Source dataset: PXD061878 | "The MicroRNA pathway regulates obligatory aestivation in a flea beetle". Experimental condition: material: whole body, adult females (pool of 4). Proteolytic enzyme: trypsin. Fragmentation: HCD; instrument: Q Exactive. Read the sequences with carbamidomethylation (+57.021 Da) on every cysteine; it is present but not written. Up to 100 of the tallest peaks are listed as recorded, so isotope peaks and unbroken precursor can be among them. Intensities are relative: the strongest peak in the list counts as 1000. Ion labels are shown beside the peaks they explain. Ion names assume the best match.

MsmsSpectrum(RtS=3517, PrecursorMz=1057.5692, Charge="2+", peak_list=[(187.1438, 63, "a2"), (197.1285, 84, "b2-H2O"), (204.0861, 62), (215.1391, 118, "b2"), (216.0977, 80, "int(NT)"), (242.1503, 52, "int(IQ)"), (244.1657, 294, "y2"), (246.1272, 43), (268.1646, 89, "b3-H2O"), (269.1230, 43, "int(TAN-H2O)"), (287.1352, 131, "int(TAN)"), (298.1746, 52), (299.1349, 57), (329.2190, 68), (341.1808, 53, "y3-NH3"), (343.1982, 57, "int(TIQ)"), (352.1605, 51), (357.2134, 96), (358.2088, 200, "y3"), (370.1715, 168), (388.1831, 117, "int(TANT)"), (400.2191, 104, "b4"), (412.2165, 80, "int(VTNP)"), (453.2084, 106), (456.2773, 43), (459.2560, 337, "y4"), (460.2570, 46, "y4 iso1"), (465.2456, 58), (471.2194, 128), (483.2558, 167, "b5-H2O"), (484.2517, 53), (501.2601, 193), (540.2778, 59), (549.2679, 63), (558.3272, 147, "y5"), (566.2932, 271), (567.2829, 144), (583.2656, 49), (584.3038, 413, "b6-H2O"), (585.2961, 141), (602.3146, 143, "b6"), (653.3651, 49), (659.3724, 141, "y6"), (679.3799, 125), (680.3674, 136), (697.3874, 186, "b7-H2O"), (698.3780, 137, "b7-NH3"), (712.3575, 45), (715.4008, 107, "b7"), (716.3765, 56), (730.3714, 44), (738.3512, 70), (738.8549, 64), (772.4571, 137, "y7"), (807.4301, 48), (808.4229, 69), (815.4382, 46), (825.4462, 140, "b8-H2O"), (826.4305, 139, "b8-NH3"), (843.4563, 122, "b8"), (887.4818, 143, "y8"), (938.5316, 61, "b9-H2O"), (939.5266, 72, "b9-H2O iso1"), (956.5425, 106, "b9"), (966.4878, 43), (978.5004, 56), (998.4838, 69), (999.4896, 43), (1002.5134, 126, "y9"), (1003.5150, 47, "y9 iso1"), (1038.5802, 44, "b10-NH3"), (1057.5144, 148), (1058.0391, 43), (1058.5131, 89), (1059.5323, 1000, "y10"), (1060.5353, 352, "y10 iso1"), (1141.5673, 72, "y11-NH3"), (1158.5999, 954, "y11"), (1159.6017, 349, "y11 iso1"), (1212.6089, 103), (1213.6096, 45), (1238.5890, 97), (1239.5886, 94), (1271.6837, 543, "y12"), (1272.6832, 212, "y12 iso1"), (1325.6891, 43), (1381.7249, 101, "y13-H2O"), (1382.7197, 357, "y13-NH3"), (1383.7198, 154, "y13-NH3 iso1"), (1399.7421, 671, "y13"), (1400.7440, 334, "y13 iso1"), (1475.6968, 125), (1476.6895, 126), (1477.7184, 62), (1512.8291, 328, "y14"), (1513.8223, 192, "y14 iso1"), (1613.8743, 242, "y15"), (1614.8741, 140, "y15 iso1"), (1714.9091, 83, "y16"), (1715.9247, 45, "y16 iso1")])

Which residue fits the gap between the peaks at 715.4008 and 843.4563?
The gap comes to 128.0555. The residue that fits is glutamine (Q), residue mass 128.0586.

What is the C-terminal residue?
Lysine, K.

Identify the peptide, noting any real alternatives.
ITANTTIQIVGDDLTVTNPK
Reliability: 99%

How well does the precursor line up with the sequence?
With a calculated m/z of 1057.5706, the error comes to -1.3 ppm.

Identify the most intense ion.
What appears at m/z 1059.5323 is y10, namely the last 10 residues (GDDLTVTNPK), charge 1+.